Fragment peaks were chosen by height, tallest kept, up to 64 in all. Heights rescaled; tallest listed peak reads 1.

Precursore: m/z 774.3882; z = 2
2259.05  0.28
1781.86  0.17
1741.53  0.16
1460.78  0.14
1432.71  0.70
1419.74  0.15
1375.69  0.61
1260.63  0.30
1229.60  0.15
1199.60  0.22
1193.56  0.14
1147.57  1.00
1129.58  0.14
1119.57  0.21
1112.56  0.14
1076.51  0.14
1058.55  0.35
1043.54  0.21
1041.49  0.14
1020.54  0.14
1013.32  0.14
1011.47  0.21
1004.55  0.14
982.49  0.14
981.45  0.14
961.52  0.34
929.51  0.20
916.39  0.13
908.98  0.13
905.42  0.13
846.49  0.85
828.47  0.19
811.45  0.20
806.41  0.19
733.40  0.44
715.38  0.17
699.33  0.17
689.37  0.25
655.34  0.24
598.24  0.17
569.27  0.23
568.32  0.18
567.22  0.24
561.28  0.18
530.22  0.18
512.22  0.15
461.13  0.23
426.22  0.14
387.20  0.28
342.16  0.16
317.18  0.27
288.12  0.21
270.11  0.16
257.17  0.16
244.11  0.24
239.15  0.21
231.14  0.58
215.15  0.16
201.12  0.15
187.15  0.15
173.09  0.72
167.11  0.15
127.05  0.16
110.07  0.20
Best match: KEFNTLIDDALDGP
Match confidence: confident
Calculated mass: 1546.7515 Da; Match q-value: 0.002
Matched peaks: y2 (173.09); int(TL-28) (187.15); int(TL) (215.15); y3-18 (270.11); y3 (288.12); b3-18 (387.20); y6-18 (569.27); b6-18 (715.38); b6 (733.40); b7-18 (828.47); b7 (846.49); b8 (961.52); y10-18 (1011.47); b9-18 (1058.55); b9 (1076.51); a10 (1119.57); b10-18 (1129.58); b10 (1147.57); b11 (1260.63); b12 (1375.69); b13 (1432.71)

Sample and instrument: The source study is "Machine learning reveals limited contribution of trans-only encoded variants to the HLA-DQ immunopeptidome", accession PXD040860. Biological source: Homo sapiens. Recorded for this sample: run type: fraction series; strain: IHW09063; material: HLA-homozygous B lymphoblastoid cells; medium: RPMI with 15% fetal bovine serum and sodium pyruvate; extract: HLA-DQ-bound peptides (SPVL3 antibody affinity eluate); fraction: RP-HPLC fraction 24. Protease: none. Analysis was carried out on TripleTOF 5600.